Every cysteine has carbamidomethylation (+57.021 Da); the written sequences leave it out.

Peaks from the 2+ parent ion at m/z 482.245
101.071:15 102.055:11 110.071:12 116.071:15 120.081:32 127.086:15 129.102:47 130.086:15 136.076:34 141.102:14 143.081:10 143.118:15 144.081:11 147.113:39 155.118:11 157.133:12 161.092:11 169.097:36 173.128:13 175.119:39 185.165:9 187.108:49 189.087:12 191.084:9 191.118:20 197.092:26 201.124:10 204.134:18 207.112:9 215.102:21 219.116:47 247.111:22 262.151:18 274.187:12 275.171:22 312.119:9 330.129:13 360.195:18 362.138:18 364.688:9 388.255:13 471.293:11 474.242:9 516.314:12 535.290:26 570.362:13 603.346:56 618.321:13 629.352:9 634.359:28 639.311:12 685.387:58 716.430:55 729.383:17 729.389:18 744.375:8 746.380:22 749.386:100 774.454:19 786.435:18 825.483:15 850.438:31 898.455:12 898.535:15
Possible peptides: {"[+42.0106]-ATDVM[+15.9949]IAGK": 0.85, "none of these": 0.15}
Modified residues: acetylation on the N-terminus and oxidation on M5; Chemical formula: C40H70N10O15S; Observed mass: 962.475 Da
Fragment matches: 129.102 = y1-H2O; 130.086 = y1-NH3; 147.113 = y1; 187.108 = a2; 197.092 = b2-H2O; 204.134 = y2; 215.102 = b2; 275.171 = y3; 312.119 = b3-H2O; 330.129 = b3; 360.195 = VM[+15.9949]I internal; 362.138 = DVM[+15.9949] internal; 388.255 = y4; 471.293 = y5-CH4SO; 535.290 = y5; 570.362 = y6-CH4SO; 634.359 = y6; 685.387 = y7-CH4SO; 749.386 = y7; 786.435 = y8-CH4SO; 850.438 = y8

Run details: The origin of the sample is Nicotiana benthamiana. Recorded for this sample: material: leaf nuclear fractions and isolated Cajal bodies; extract: fluorescence-activated sorted nuclei and particles, crosslink reversed; method: label-free, Orbitrap Exploris 480, top20 HCD; pooled peak list. The proteins underwent trypsin digestion. The peak lists were processed by MaxQuant, which moves fragments of known charge to their 1+ m/z.